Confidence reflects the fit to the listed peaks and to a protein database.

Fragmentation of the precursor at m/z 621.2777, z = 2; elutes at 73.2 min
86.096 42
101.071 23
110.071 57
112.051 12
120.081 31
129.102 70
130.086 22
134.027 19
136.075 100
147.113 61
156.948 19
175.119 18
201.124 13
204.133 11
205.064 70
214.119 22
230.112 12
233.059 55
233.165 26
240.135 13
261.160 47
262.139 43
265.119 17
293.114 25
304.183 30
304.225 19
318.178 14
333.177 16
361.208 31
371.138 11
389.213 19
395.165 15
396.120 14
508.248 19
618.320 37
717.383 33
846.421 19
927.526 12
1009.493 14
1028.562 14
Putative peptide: C(cm)AYEVTQANGK
Posterior probability: 99%
Mods: carboxymethylation on C1 | Chemical formula: C51H80N14O20S | Precursor mass error: +1.2 ppm | Share of listed intensity explained: 57% | Measured neutral mass: 1240.541 Da | Residues whose order the peaks leave open: C1-A2, T6-Q7
Matched peaks: 101.071 (Imm-Q), 129.102 (y1-H2O), 130.086 (y1-NH3), 134.027 (a1), 136.075 (Imm-Y), 147.113 (y1), 201.124 (internal VT), 204.133 (y2), 205.064 (a2), 230.112 (internal TQ), 233.059 (b2), 265.119 (internal YE-CO), 293.114 (internal YE), 318.178 (y3), 389.213 (y4), 396.120 (b3), 618.320 (y6), 717.383 (y7), 846.421 (y8), 1009.493 (y9)

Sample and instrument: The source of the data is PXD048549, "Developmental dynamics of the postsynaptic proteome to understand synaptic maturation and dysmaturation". The study covers Callithrix jacchus and Mus musculus. Sample conditions: health: normal; time: adult; extract: postsynaptic density fraction. Digestion was done with trypsin. Instrument and fragmentation method: Q Exactive HF-X, HCD.